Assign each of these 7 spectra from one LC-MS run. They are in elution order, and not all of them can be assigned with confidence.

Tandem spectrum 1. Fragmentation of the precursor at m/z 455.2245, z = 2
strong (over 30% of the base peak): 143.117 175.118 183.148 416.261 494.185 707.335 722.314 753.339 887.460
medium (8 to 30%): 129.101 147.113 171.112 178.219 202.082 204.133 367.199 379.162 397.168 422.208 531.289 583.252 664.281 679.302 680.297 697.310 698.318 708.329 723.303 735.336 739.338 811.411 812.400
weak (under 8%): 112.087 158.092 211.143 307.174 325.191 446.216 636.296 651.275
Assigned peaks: 175.12 y1 +R, 416.26 y4 +VAA, 531.29 y5 +D, 739.34 y7 +GE[Cation:Na], 171.11 b2 +LG, 379.16 b4 +GE[Cation:Na], 494.19 b5 +D, 664.28 b7 +VA, 735.34 b8 +A, 158.09 y1-NH3, 722.31 y7-NH3, 143.12 a2, 636.30 a7, 707.34 a8, 446.22 precursor-H2O(2+), 112.09 imm. R-NH3
Leading candidate: LGGEDVAAR with a sodium ion in place of a proton (+21.982 Da); the site is not settled (0.90)

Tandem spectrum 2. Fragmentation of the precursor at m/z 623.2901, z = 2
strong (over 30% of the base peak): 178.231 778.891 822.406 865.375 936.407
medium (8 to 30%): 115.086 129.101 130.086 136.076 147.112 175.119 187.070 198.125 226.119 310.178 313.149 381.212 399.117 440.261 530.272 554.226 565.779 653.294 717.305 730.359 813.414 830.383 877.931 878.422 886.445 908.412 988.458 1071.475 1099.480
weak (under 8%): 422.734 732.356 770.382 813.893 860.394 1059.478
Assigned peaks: 147.11 y1 +K, 310.18 y2 +Y, 381.21 y3 +A, 732.36 y6 +SLE[Cation:Na], 988.46 y8 +QQ, 565.78 y10(2+) +AA, 187.07 b2 +DA, 865.38 b8, 936.41 b9 +A, 1099.48 b10 +Y, 129.10 y1-H2O, 130.09 y1-NH3, 908.41 a9, 1071.48 a10, 136.08 imm. Y
Leading candidate: DAAQQSLEAYK with a sodium ion in place of a proton (+21.982 Da); the site is not settled (0.90)

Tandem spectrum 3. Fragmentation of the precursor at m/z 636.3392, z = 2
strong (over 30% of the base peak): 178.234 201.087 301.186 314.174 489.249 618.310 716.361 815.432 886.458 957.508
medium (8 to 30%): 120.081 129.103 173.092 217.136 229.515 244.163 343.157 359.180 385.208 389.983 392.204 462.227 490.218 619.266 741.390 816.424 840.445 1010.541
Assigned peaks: 815.43 y6, 886.46 y7 +A, 957.51 y8 +A, 314.17 b3 +ELA, 385.21 b4 +A, 1010.54 y9-H2O, 120.08 imm. F
Leading candidate: ELAAAAHFERR picked at isotope +1 (0.55); another sequence or form (0.45)

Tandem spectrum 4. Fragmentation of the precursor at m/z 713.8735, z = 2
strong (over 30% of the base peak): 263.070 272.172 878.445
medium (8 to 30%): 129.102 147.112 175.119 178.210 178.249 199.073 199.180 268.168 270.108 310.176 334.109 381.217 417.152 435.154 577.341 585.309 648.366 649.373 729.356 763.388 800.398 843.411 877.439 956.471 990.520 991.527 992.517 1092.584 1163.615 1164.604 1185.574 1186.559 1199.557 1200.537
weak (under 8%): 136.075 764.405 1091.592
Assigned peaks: 175.12 y1 +R, 272.17 y2 +P, 585.31 y5 +PTD, 729.36 y7 +GS, 956.47 y10 +GGL, 1199.56 y13 +GGE, 199.18 a2
Leading candidate: LLGGEGGLGSPTDPR picked at isotope +1 (0.90)
Chemical formula: C60H100N18O22 | Calculated mass: 1424.7260 Da | Stretches of unproven order: G3-E5, G6-L8, G9-S10, P11-D13

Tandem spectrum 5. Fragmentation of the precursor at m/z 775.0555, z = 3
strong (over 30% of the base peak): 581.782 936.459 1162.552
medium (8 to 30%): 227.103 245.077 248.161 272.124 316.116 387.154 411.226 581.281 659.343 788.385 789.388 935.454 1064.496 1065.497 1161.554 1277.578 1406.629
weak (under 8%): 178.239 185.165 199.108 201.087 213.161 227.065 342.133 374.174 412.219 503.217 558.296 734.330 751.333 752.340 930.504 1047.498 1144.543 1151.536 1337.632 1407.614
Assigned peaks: -
Leading candidate: unidentified

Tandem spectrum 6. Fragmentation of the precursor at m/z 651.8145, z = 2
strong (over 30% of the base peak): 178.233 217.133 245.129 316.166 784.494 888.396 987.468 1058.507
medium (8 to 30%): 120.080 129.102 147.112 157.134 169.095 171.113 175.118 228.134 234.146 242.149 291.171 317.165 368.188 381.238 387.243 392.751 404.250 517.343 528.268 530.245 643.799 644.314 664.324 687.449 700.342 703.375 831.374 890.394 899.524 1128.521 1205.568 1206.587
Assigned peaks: 147.11 y1 +K, 234.15 y2 +S, 700.34 y6, 831.37 y7 +M, 888.40 y8 +G, 987.47 y9 +V, 1058.51 y10 +A, 1205.57 y11 +F, 245.13 b2 +PF, 316.17 b3 +A, 129.10 y1-H2O, 217.13 a2, 171.11 internal AV, 228.13 internal AVG, 120.08 imm. F
Leading candidate: PFAVGMGDFFSK (0.99)
Chemical formula: C62H87N13O16S | Calculated mass: 1301.6114 Da | Stretches of unproven order: G7-F10

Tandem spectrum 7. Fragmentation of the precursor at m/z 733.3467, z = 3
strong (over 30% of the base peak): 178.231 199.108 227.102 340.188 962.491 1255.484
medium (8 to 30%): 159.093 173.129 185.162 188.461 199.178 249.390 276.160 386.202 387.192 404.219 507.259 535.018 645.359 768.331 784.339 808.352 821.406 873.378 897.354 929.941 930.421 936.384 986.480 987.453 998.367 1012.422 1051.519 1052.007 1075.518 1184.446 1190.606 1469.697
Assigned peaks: 276.16 y2 +EK, 404.22 y3 +Q, 645.36 y6 +AAV, 962.49 y9 +DTT, 1190.61 y11 +DI, 873.38 y16(2+), 929.94 y17(2+) +L, 986.48 y18(2+) +I, 227.10 b2 +PE, 340.19 b3 +I, 386.20 y3-H2O, 387.19 y3-NH3, 768.33 b14-H2O(2+), 199.11 a2
Leading candidate: PEILMDGDHDIDTTAAVQEK (0.90)
Chemical formula: C92H148N24O36S | Calculated mass: 2197.0209 Da | Stretches of unproven order: P1-E2, M5-H9, D10-I11, D12-T14, A15-V17, E19-K20

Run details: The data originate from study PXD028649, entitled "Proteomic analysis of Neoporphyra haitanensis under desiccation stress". The analysed material came from Pyropia haitanensis. Sample details: material: thalli; treatment: desiccation to 5% relative water content. Protease used: trypsin. The peptide ions were fragmented by HCD; the mass spectrometer was Orbitrap Fusion Lumos.